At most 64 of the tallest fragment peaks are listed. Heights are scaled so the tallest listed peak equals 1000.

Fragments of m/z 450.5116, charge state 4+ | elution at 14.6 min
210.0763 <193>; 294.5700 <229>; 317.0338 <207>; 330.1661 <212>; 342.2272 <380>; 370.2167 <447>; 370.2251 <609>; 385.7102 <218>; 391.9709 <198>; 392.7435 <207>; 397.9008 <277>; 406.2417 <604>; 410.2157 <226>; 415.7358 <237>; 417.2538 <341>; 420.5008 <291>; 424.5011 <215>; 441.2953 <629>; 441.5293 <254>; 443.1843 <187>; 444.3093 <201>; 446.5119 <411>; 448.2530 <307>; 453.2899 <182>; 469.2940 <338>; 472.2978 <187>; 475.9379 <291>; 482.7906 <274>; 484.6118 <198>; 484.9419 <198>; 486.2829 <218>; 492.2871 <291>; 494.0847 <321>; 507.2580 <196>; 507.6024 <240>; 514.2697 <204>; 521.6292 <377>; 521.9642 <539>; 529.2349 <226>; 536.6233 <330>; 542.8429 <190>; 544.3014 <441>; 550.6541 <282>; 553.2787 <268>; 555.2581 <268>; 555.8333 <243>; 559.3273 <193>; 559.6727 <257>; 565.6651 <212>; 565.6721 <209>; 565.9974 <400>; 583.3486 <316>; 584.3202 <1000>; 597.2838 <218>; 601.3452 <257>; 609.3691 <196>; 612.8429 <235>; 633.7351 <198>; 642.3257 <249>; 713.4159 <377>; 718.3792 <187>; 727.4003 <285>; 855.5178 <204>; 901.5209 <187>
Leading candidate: RVNVDKVLERDQKLS
Match confidence: 0.90
Modifications: none; Elemental formula: C76H135N25O25; Precursor error: +6.2 ppm; Matched intensity: 23%; Bond coverage: 6 of 14; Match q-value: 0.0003
Marked peaks: a3 at 342.2272, b3 at 370.2167, b7^2 at 406.2417, a4 at 441.2953, b4 at 469.2940, b12^3 at 484.9419, y9^2 at 544.3014, b5 at 584.3202, b12-17^2 at 718.3792

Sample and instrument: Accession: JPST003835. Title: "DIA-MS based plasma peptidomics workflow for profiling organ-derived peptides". Taxon: Mus musculus. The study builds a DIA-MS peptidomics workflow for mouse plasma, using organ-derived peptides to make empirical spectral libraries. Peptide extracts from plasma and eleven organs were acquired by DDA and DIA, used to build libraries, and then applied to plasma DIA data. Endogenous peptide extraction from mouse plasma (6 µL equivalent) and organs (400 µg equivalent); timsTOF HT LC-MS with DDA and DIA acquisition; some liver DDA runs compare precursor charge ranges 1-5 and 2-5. No enzymatic digestion preceded the measurement of these peptides. Which instrument? timsTOF HT.